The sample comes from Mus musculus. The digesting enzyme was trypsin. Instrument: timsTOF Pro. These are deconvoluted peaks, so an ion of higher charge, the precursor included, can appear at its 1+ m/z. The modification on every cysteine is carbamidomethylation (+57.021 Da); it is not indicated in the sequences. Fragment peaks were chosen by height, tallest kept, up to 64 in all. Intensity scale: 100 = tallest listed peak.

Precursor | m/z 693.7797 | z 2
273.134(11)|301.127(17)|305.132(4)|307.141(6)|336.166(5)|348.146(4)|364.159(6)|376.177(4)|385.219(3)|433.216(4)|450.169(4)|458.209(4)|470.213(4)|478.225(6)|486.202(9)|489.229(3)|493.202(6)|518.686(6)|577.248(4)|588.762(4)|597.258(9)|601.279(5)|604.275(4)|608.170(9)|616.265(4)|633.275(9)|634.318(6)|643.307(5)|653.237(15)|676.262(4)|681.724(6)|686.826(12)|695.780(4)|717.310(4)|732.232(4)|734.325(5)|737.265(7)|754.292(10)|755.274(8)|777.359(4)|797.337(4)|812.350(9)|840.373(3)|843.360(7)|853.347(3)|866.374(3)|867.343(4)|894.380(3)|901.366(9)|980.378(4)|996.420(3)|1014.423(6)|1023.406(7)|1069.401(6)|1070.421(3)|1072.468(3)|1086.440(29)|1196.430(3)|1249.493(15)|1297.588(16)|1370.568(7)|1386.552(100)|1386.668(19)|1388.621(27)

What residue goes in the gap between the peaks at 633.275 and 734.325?
For a gap of 101.050, the match is threonine (T), with residue mass 101.048.

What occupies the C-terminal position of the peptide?
Lysine, symbol K.

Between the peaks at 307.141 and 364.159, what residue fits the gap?
The distance between the peaks is 57.018, which fits the residue mass of glycine (G), 57.021.

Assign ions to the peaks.
m/z 307.141: y2 +CK
m/z 364.159: y3 +G
m/z 493.202: y4 +E
m/z 653.237: y5 +C
m/z 754.292: y6 +T
m/z 901.366: y7 +F
m/z 1086.440: y9 +GQ
m/z 1249.493: y10 +Y
m/z 301.127: b2 +HY
m/z 486.202: b4 +GQ
m/z 633.275: b5 +F
m/z 734.325: b6 +T
m/z 1023.406: b8 +CE
m/z 737.265: y6-NH3
m/z 1069.401: y9-NH3
m/z 717.310: b6-NH3
m/z 273.134: a2
m/z 458.209: a4
m/z 1386.552: precursor

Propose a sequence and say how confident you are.
HYGQFTCEGCK [very high]

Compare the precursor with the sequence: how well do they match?
The expected m/z is 693.7819, making the error -3.2 ppm.